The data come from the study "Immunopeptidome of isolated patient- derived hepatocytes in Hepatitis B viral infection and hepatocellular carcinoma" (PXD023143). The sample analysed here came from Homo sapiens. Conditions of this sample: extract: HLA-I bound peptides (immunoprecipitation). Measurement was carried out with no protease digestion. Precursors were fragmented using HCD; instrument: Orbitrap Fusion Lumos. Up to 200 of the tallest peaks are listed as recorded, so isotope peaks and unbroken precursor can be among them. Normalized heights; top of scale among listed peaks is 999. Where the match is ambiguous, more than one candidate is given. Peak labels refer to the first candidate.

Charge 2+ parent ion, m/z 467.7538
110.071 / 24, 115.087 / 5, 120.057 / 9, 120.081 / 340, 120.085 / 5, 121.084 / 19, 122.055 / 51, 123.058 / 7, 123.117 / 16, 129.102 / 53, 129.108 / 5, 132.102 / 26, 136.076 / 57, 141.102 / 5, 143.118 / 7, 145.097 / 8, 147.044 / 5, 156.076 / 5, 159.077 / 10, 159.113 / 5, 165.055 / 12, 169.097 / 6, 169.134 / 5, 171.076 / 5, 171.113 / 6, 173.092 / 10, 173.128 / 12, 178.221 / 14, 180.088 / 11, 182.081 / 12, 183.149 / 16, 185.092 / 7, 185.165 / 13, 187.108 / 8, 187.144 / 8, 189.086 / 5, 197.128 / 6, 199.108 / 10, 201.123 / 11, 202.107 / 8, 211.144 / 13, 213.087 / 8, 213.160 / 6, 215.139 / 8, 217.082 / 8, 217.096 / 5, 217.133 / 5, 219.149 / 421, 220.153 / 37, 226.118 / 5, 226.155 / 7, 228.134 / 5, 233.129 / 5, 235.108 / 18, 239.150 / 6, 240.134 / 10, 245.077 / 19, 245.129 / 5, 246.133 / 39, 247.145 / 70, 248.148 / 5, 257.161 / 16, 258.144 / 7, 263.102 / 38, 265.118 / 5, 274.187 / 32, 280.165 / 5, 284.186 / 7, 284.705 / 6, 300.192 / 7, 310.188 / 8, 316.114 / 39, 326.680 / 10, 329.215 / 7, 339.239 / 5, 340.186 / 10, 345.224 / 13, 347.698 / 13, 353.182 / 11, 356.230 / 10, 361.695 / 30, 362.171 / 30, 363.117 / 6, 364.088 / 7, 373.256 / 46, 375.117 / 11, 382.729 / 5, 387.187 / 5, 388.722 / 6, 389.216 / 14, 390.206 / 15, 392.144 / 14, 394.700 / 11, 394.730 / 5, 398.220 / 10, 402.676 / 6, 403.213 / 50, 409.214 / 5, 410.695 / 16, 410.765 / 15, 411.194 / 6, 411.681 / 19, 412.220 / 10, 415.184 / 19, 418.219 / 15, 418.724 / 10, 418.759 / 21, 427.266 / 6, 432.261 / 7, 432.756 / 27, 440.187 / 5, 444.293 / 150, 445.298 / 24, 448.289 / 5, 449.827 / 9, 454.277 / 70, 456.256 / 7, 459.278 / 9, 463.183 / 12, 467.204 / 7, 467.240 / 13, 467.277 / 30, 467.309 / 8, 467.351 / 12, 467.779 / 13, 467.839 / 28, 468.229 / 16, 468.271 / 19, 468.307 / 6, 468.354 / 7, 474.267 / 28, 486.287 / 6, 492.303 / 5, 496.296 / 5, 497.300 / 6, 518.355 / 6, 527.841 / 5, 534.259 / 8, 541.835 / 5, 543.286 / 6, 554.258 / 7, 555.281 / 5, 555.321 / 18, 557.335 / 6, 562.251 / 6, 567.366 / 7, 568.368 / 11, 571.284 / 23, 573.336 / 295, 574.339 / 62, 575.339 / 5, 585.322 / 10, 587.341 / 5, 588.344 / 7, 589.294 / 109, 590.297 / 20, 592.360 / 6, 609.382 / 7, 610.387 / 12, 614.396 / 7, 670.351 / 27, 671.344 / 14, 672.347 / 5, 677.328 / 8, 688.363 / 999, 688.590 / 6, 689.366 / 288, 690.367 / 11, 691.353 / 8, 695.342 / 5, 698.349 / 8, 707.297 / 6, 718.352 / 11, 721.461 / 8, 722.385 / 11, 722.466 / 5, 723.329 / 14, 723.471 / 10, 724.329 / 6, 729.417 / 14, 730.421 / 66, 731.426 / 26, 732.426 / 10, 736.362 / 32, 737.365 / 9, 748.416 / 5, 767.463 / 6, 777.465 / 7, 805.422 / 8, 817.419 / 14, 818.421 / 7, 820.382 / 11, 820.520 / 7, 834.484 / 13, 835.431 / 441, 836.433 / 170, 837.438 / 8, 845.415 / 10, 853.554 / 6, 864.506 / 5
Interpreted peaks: 274.19: y2 +RV, 373.26: y3 +V, 444.29: y4 +A, 573.34: y5 +E, 688.36: y6 +D, 835.43: y7 +F, 418.22: y7^2, 247.15: b2 +VF, 362.17: b3 +D, 562.25: b5 +EA, 817.42: b7 +VR, 409.21: b7^2, 257.16: y2-NH3, 356.23: y3-NH3, 427.27: y4-NH3, 555.32: y5-H2O, 670.35: y6-H2O, 219.15: a2, 534.26: a5, 143.12: internal-AV-CO, 171.11: internal-AV, 217.08: internal-DE-CO, 235.11: internal-FD-CO, 245.08: internal-DE, 263.10: internal-FD, 316.11: internal-DEA, 392.14: internal-FDE, 415.18: internal-DEAV, 456.26: internal-EAVR, 463.18: internal-FDEA, 120.08: immonium F, 121.08: immonium F isotope, 220.15: a2 isotope, 248.15: b2 isotope, 418.72: y7^2 isotope, 445.30: y4 isotope, 574.34: y5 isotope, 575.34: y5 2nd isotope, 689.37: y6 isotope, 690.37: y6 2nd isotope, 818.42: b7 isotope, 836.43: y7 isotope, 837.44: y7 2nd isotope
Potential peptides:
#1 VFDEAVRV | confident, 99%
Formula: C42H67N11O13; Monoisotopic mass: 933.4920 Da; Matched intensity: 66%; Species: Homo sapiens; Residues the ladder does not order: none